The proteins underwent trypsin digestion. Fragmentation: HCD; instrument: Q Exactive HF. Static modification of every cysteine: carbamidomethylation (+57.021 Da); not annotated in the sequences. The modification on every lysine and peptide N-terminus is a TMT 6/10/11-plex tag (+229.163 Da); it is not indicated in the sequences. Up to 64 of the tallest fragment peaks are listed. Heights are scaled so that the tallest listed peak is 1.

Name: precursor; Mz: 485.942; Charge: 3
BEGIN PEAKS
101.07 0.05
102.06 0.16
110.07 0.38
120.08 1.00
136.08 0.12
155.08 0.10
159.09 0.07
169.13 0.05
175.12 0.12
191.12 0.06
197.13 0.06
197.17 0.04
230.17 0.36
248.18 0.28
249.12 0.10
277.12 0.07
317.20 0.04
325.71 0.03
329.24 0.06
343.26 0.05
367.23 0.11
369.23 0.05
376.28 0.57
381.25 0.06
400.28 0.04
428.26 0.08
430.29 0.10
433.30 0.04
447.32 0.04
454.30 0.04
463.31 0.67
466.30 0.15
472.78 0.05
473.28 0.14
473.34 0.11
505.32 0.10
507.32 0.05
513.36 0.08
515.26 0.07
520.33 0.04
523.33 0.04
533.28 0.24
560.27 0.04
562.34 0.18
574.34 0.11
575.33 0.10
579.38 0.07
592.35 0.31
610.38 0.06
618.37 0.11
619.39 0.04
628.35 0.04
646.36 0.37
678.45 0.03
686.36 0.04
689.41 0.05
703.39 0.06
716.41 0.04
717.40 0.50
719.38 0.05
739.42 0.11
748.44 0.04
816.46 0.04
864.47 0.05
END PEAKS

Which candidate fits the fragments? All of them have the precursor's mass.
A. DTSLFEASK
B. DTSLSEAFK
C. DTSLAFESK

Option: C; peptide: DTSLAFESK. Matching the b and y ions to the spectrum gives 4 for A, 3 for B and 8 for C.

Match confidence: 99%
Ions assigned:
- Imm-F, 120.08
- y2, 463.31
- y1, 376.28
- b5, 717.40
- b4, 646.36
- cleaved tag, 230.17
- y3, 592.35
- b3, 533.28
- Imm-E, 102.06
- y3-H2O, 574.34
- y4, 739.42
- int FE-CO, 249.12
- int FE, 277.12
- b3-H2O, 515.26
- a5, 689.41
- b6, 864.47
- a1, 317.20
- b4-H2O, 628.35